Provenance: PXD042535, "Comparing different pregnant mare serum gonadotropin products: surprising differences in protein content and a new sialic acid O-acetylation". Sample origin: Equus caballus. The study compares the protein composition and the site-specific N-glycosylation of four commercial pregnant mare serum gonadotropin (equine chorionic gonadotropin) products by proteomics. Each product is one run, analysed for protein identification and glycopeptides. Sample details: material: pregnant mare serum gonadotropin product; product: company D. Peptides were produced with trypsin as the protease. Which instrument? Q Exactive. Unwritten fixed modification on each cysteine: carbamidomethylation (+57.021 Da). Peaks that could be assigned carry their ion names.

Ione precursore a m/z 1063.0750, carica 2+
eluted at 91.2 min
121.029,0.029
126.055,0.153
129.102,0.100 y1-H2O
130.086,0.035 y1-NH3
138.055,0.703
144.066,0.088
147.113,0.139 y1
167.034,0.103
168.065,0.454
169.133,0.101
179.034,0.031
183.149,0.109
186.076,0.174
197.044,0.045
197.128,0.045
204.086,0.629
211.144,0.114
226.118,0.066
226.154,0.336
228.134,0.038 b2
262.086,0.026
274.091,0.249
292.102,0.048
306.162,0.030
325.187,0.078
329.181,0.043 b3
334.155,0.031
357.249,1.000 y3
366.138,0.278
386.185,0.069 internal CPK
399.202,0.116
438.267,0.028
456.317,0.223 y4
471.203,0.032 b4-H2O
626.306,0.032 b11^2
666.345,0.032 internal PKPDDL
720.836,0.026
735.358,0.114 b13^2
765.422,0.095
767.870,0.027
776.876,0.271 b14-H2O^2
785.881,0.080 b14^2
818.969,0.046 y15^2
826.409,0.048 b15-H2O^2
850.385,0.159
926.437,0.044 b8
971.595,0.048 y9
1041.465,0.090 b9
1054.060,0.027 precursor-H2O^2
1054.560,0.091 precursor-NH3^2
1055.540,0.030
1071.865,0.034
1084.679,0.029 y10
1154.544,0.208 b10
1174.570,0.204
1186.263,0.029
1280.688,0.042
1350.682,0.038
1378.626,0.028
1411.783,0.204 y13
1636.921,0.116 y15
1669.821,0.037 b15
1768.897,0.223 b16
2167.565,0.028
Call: INTCPKPDDLPFATVVPLK
Chance of being right: 0.99
Competing matches: nothing close
Molecular formula: C97H157N23O28S
Monoisotopic mass: 2124.1289 Da
Intensity explained: 42%
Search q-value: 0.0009
Protein: Beta-2-glycoprotein 1 (APOH, F6Z041)
Peptide ends: one end was not made by the enzyme
Order not fixed by the main ion series: I1-N2, P5-K6, P7-D8, F12-A13, P17-L18